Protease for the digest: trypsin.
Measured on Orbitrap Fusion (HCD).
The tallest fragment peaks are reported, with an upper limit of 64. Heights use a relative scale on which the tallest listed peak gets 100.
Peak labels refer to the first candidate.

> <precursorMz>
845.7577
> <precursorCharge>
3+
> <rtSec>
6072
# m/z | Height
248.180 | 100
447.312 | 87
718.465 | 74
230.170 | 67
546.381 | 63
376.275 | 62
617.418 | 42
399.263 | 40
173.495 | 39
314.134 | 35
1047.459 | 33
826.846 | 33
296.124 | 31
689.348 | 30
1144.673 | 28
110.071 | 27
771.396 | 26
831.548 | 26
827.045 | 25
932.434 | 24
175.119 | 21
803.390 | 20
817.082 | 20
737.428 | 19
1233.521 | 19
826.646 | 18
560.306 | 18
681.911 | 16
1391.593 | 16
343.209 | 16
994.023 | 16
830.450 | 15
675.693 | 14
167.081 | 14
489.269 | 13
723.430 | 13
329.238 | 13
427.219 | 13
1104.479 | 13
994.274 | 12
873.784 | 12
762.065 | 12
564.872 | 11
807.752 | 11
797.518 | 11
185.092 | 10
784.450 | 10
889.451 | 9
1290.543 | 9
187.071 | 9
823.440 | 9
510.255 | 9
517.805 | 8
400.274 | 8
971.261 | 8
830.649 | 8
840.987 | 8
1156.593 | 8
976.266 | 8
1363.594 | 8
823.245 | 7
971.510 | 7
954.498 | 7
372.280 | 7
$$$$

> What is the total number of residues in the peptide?
20 residues long.

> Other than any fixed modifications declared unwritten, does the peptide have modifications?
Yes. On the peptide: a TMT 6/10/11-plex tag on the N-terminus, carbamidomethylation on C2, deamidation on N7 and a TMT 6/10/11-plex tag on K20.

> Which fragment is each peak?
internal-PS-H2O = 167.081, internal-PS = 185.092, internal-GE = 187.071, intact tag = 230.170, internal-PSE-H2O = 296.124, internal-PSE = 314.134, b(1) = 329.238, y(1) = 376.275, internal-PSEI = 427.219, y(2) = 447.312, b(2) = 489.269, y(3) = 546.381, b(3) = 560.306, y(4) = 617.418, b(4) = 689.348, y(5) = 718.465, b(5) = 803.390, y(6) = 831.548, b(6) = 932.434, b(7) = 1047.459, b(8) = 1104.479, y(9) = 1144.673, b(9) = 1233.521, b(10) = 1290.543, a(11) = 1363.594, b(11) = 1391.593

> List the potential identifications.
[TMT6plex]-VC[Carbamidomethyl]AENEN[Deamidated]GEGTPSEITAVAK[TMT6plex], probability 99%

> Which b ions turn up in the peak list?
b1, b2, b3, b4, b5, b6, b7, b8, b9, b10 and b11.

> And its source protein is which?
Titin (A0A480SN35), residues 14730 to 14749; the same sequence is also encoded elsewhere (other genes: 19).

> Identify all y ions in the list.
y1, y2, y3, y4, y5, y6 and y9.